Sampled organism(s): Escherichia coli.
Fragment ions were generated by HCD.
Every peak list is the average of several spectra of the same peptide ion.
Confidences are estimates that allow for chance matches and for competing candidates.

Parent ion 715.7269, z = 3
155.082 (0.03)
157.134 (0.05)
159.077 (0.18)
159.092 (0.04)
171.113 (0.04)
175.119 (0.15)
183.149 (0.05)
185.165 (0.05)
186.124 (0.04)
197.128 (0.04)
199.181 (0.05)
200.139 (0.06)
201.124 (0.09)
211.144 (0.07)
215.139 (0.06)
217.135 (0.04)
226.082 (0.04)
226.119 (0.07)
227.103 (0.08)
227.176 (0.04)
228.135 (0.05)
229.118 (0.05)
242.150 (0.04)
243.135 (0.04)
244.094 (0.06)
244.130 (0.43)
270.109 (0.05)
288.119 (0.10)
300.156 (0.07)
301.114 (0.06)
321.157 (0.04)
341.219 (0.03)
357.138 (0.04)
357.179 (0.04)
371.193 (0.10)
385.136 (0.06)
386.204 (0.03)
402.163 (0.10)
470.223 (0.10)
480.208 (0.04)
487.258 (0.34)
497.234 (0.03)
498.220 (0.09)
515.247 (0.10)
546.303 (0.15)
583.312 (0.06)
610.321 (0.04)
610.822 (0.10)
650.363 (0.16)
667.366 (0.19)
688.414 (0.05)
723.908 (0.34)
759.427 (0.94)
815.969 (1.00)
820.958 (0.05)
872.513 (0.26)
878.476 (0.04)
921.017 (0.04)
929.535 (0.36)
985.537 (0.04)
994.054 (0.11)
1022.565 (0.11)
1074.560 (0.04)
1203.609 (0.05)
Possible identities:
1) TGENLLALLEGRLDNVVYR (prob. 0.99)
Theoretical neutral mass: 2144.1590 Da; Matched intensity: 79%; Backbone bonds with an ion: 13 of 18; Source protein: Small ribosomal subunit protein uS4 (rpsD, P0A7V8); Protein positions: 86-104; Organism: Escherichia coli
Fragment ions: 175.119 is y1+; 650.363 is y5+; 878.476 is y7+; 546.303 is y9++; 610.822 is y10++; 667.366 is y11++; 723.908 is y12++; 759.427 is y13++; 815.969 is y14++; 872.513 is y15++; 929.535 is y16++; 994.054 is y17++; 1022.565 is y18++; 159.077 is b2+; 288.119 is b3+; 402.163 is b4+; 515.247 is b5+; 321.157 is y2-NH3+; 1203.609 is y10-NH3+; 921.017 is y16-NH3++; 985.537 is y17-NH3++; 270.109 is b3-H2O+; 385.136 is b4-NH3+; 497.234 is b5-H2O+; 498.220 is b5-NH3+; 610.321 is b6-H2O+; 487.258 is a5+; 199.181 is int(LL-CO); 200.139 is int(NL-CO); 201.124 is int(LD-CO); 215.139 is int(LE-CO); 226.082 is int(EN-H2O); 227.176 is int(LL); 228.135 is int(NL); 229.118 is int(LD); 243.135 is int(LE); 244.094 is int(EN); 300.156 is int(LEG); 301.114 is int(GEN); 341.219 is int(NLL); 357.179 is int(ENL)